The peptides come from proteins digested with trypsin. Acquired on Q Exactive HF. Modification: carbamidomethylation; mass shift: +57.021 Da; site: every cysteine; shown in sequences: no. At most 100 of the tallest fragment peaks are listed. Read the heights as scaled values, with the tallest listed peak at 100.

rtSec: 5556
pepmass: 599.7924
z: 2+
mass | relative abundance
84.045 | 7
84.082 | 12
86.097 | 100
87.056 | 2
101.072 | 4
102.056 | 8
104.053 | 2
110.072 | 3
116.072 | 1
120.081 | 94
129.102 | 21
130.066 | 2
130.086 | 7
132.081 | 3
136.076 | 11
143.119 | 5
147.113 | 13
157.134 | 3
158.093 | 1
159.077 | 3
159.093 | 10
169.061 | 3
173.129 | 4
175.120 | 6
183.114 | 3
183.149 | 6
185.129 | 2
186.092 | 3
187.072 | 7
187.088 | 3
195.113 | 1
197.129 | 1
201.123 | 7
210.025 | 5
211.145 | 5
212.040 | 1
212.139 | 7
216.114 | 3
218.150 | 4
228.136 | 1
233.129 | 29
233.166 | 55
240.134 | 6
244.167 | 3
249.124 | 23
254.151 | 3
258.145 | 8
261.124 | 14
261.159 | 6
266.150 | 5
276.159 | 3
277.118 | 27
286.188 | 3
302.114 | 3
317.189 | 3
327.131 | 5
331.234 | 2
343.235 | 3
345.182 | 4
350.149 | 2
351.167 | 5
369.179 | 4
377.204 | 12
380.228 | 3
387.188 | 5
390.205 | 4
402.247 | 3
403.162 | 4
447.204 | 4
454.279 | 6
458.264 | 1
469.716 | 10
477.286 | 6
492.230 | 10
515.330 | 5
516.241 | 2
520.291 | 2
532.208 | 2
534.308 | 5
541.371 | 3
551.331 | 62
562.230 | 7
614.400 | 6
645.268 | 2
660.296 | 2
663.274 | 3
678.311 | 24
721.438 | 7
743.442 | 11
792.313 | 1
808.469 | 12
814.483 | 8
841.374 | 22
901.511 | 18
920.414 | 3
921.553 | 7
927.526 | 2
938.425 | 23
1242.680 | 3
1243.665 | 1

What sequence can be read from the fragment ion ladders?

The neutral mass is 1197.570 Da for the 2+ precursor at m/z 599.7924.

y series | from C-terminus | start H2O + H+ (19.018):
y1 147.113: +128.095 = K
y2 276.159: +129.046 = E
y3 377.204: +101.045 = T
y4 492.230: +115.026 = D
y5 678.311: +186.081 = W
y6 841.374: +163.063 = Y
y7 938.425: +97.051 = P
Remainder from the last y ion to MH+: 260.15 = perhaps F + L/I (order unknown)

These steps get as far as {260.15}PYWDTEK, leaving the gaps open.

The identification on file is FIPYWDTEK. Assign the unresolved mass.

FI weighs 260.152, for the gap of 260.15.
Peptide mass: 1197.571 Da (calculated).

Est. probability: 0.99
Interpreted peaks:
84.045  immonium E-H2O
84.082  immonium K-NH3
86.097  immonium L/I
102.056  immonium E
120.081  immonium F
129.102  y1-H2O+
130.086  y1-NH3+
136.076  immonium Y
147.113  y1+
159.093  immonium W
183.149  int IP-CO
211.145  int IP
233.129  int PY-CO
233.166  a2+
258.145  y2-H2O+
261.124  int PY
261.159  b2+
276.159  y2+
302.114  int WD
350.149  int YW
377.204  y3+
403.162  int WDT
447.204  int PYW
469.716  y7++
492.230  y4+
532.208  int WDTE
562.230  int PYWD
660.296  y5-H2O+
663.274  int PYWDT
678.311  y5+
841.374  y6+
920.414  y7-H2O+
938.425  y7+